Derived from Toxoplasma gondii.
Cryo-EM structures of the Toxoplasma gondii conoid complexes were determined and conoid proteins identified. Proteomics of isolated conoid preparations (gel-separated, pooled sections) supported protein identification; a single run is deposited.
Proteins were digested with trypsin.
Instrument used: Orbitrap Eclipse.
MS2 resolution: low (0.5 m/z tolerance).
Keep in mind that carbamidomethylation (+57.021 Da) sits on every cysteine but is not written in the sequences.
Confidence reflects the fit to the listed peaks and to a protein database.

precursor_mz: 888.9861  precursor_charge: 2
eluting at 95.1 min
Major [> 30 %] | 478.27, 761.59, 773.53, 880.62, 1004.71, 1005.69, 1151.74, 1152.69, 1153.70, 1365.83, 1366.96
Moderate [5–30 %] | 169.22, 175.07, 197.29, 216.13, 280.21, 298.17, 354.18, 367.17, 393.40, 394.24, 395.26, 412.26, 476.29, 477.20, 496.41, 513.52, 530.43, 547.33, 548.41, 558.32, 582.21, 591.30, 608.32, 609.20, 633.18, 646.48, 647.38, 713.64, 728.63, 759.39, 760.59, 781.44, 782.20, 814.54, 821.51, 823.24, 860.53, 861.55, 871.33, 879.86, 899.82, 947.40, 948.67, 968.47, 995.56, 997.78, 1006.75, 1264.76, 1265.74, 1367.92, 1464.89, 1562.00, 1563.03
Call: QSPVTLFGSTLVAGPFR
Probability: 99%
Modifications: none | Chemical formula: C82H129N21O23 | Calculated mass: 1775.9570 Da | Precursor mass error: +0.4 ppm | Share of listed intensity explained: 47% | Bonds covered: 12 of 16 | From protein: Uncharacterized protein (TGME49_272000, S8GJ76)
Assignments: 175.07 = y1, 476.29 = y4, 547.33 = y5, 646.48 = y6, 759.39 = y7, 860.53 = y8, 1004.71 = y10, 1151.74 = y11, 1264.76 = y12, 633.18 = y12^2, 1365.83 = y13, 1464.89 = y14, 1562.00 = y15, 781.44 = y15^2, 216.13 = b2, 412.26 = b4, 773.53 = b7, 530.43 = y5-NH3, 394.24 = b4-H2O, 395.26 = b4-NH3, 496.41 = b5-NH3, 1005.69 = y10 13C, 1152.69 = y11 13C, 1563.03 = y15 13C